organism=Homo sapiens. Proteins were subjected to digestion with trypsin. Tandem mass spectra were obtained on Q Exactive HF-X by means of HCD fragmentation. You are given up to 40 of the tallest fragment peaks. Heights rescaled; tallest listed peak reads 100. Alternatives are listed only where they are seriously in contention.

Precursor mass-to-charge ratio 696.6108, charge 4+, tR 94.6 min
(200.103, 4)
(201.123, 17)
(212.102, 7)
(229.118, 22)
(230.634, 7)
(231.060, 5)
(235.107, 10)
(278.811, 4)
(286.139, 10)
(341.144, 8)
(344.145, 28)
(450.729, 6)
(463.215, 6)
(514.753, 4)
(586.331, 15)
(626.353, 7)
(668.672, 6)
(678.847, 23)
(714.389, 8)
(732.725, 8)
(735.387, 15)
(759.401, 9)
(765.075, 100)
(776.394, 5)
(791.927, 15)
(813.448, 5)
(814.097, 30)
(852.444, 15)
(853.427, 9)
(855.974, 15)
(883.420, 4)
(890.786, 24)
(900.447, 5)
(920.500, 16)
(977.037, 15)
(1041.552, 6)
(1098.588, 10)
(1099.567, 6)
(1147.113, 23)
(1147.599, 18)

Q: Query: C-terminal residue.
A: Arginine, R.

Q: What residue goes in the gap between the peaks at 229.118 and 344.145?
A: The step is 115.027; aspartate (D) has residue mass 115.027 and matches it.

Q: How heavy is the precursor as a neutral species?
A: (m/z − 1.00728) × 4 = 2782.414 Da.

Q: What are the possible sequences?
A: IDDFPNELEKLISQIQPEVDRER
Confidence: 99%

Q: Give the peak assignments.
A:
mz,ion
201.12,a2
212.10,internal-PN
229.12,b2
230.63,y3 2+
231.06,internal-DD
341.14,internal-PNE
344.15,b3
450.73,y7 2+
514.75,y8 2+
678.85,y11 2+
732.73,y18 3+
735.39,y12 2+
765.08,y19 3+
791.93,y13 2+
814.10,y20 3+
852.44,y21 3+
855.97,y14 2+
883.42,y7-NH3
890.79,y22 3+
900.45,y7
920.50,y15 2+
977.04,y16 2+
1041.55,y17 2+
1098.59,y18 2+
1147.11,y19 2+